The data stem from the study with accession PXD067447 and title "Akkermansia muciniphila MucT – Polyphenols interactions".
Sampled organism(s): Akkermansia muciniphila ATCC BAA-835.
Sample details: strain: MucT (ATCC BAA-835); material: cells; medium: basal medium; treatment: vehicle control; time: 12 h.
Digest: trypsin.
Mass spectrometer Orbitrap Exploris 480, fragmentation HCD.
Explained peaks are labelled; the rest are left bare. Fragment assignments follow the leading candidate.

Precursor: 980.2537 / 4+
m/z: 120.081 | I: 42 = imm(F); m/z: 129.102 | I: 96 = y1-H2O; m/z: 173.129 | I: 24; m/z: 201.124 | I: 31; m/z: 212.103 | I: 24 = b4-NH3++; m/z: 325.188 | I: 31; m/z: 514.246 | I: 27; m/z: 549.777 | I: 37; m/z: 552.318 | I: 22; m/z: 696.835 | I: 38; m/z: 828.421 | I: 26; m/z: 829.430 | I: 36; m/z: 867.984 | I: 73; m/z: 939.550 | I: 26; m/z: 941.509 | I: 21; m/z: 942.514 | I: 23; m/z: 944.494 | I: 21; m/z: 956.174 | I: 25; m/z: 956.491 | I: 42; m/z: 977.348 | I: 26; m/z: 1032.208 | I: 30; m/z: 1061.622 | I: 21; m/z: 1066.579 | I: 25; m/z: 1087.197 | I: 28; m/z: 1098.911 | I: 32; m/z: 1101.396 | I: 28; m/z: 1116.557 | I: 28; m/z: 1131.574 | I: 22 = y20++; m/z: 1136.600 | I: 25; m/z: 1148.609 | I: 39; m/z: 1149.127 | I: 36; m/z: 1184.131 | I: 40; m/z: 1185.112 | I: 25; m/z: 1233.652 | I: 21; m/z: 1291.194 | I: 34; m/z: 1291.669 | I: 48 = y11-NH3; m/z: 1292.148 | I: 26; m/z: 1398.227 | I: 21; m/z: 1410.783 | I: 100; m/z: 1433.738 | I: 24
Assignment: DARPQVVMNQLYKLTSMETSFAVNMLAIHDNRPK
Chance of being right: 60%
Other possibilities: anything else (40%)
Measured neutral mass: 3916.986 Da